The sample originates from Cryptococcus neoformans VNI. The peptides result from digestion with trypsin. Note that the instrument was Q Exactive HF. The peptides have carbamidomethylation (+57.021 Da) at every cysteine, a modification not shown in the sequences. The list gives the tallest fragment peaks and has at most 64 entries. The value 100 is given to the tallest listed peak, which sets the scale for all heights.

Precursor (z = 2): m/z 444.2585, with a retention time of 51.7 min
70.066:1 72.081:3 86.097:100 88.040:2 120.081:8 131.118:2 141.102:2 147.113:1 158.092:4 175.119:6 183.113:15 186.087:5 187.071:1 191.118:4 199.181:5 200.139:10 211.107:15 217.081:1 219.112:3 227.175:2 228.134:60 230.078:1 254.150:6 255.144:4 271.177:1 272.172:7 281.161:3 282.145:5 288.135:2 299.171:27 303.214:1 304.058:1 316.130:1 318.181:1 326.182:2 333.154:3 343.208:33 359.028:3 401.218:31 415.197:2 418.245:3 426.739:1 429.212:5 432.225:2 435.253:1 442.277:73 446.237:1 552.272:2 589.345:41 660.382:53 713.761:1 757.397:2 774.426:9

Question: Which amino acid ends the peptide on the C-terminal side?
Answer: R = arginine.

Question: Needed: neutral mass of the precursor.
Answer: In daltons, 886.502, from (m/z − 1.00728) × 2.

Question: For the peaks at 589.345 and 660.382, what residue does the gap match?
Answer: The spacing of 71.037 matches alanine (A), whose residue mass is 71.037.

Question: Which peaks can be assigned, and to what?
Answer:
m/z 175.119: y1 +R
m/z 272.172: y2 +P
m/z 343.208: y3 +A
m/z 442.277: y4 +V
m/z 589.345: y5 +F
m/z 660.382: y6 +A
m/z 774.426: y7 +N
m/z 228.134: b2 +LN
m/z 299.171: b3 +A
m/z 446.237: b4 +F
m/z 158.092: y1-NH3
m/z 255.144: y2-NH3
m/z 326.182: y3-NH3
m/z 757.397: y7-NH3
m/z 211.107: b2-NH3
m/z 281.161: b3-H2O
m/z 282.145: b3-NH3
m/z 429.212: b4-NH3
m/z 200.139: a2
m/z 271.177: a3
m/z 418.245: a4
m/z 435.253: p-H2O++
m/z 186.087: internal NA
m/z 191.118: internal AF-CO
m/z 219.112: internal AF
m/z 318.181: internal AFV
m/z 333.154: internal NAF
m/z 432.225: internal NAFV
m/z 70.066: imm(P)
m/z 72.081: imm(V)
m/z 86.097: imm(L/I)
m/z 120.081: imm(F)

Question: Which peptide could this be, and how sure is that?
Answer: LNAFVAPR
Confidence: firm, 99%

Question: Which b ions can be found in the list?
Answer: b2, b3 and b4.

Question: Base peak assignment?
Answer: m/z 86.097 corresponds to imm(L/I), i.e. the immonium ion of leucine or isoleucine.

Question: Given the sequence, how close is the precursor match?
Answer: Compared with the calculated m/z (444.2585), the error amounts to 0.0 ppm.

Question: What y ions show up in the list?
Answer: y1, y2, y3, y4, y5, y6 and y7.